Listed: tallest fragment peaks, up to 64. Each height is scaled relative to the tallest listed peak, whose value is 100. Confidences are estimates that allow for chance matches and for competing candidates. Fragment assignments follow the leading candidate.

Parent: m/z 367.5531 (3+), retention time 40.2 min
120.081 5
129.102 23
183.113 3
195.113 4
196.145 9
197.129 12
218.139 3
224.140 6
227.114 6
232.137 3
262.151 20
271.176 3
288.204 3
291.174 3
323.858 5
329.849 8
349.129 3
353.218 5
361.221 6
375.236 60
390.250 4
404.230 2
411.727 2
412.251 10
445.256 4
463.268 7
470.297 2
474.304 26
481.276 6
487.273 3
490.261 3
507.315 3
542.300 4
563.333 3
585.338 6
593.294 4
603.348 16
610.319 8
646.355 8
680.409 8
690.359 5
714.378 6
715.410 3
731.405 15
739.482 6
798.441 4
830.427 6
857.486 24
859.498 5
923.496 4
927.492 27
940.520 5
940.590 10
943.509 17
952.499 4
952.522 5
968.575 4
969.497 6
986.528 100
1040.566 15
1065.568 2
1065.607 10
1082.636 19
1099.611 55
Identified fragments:
* 224.140 = b2-H2O
* 271.176 = y2-NH3
* 288.204 = y2
* 353.218 = b3-NH3
* 375.236 = y3
* 474.304 = y4
* 481.276 = b4-NH3
* 585.338 = y5-H2O
* 603.348 = y5
* 610.319 = b5-NH3
* 714.378 = y6-NH3
* 731.405 = y6
* 859.498 = y7
* 952.522 = b8-NH3
Interpretation: QLKQEVSRL
Estimated probability: 99%
Mods: none
Molecular formula: C47H85N15O15
Theoretical neutral mass: 1099.6350 Da
Error: +2.3 ppm
Share of listed intensity explained: 25%
Backbone bonds with an ion: 6 of 8
Observed mass: 1099.637 Da
Order not shown by the fragments: Q1-L2, R8-L9

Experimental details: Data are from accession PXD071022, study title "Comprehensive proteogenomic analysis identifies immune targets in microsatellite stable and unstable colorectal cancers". Species: Homo sapiens. Sample details: material: primary tumor tissue (colon); clinical group: colorectal adenocarcinoma; extract: HLA class I peptides (W6/32 immunoprecipitation). Digestion: none; peptides measured without protease treatment. Data acquired on Orbitrap Ascend.